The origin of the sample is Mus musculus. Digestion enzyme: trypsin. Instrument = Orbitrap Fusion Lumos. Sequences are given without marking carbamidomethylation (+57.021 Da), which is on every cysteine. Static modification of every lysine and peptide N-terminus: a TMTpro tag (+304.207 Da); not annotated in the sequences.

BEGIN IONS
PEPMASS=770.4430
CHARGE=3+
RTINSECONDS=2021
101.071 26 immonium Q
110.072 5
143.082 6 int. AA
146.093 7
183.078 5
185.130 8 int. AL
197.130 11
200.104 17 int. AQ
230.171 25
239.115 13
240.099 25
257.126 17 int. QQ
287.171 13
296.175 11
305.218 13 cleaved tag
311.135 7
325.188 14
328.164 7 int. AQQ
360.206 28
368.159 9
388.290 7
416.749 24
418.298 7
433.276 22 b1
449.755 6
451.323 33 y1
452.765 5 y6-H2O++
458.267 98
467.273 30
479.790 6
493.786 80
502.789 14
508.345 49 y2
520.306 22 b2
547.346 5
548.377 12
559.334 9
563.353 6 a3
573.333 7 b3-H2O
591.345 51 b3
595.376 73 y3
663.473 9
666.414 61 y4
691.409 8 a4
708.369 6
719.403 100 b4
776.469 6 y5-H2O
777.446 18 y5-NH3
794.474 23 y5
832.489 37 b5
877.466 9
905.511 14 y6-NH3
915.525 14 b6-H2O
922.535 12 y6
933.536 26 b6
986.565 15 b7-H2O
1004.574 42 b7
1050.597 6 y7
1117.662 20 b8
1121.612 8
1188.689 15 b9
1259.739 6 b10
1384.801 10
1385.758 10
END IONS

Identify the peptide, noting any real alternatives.
QSAQLTALAAQQQASGK
Estimated probability: 0.99
Other possibilities: n/a

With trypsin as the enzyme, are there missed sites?
None present.

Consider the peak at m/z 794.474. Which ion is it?
The ion y5 gives the peak at m/z 794.474; it corresponds to the last 5 residues (QASGK), charge 1+.

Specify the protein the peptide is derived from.
Synapse-associated protein 1 (Syap1, Q9D5V6), residues 225 to 241.